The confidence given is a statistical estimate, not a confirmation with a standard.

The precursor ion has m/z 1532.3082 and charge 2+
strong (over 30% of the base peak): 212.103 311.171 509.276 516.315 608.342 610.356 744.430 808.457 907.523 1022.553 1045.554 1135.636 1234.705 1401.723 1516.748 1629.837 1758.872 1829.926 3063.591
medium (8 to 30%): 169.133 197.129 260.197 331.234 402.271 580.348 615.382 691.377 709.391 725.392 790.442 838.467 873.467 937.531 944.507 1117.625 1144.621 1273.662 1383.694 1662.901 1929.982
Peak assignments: 169.133 = a2, 197.129 = b2, 212.103 = PN internal, 260.197 = y2, 311.171 = PNV internal, 331.234 = y3, 402.271 = y4, 509.276 = b5, 516.315 = y5, 580.348 = a6, 608.342 = b6, 610.356 = PNVSLV internal, 615.382 = y6, 744.430 = y7, 790.442 = b8-H2O, 808.457 = b8, 873.467 = y8, 907.523 = b9, 944.507 = y9, 1022.553 = b10, 1045.554 = y10, 1117.625 = b11-H2O, 1135.636 = b11, 1144.621 = y11, 1234.705 = b12, 1273.662 = y12, 1401.723 = y13, 1516.748 = y14, 1629.837 = y15, 1662.901 = b16, 1758.872 = y16, 1829.926 = y17
First choice: VPTPNVSLVDLVAELN[Deamidated]QEVTAEEVNAALK
Match probability: 99%
Modifications: deamidation on N16; Theoretical neutral mass: 3062.6023 Da; Mass error: -0.2 ppm; Share of listed intensity explained: 85%; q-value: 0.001; From protein: Glyceraldehyde-3-phosphate dehydrogenase 1 (gapA, P09124); Stretches of unproven order: V1-P2, T3-N5, S7-L8, L28-K29

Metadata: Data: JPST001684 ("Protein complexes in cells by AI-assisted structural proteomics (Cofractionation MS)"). The sample derives from Bacillus subtilis subsp. subtilis str. 168. The proteins underwent trypsin digestion. MS/MS acquired on Q Exactive.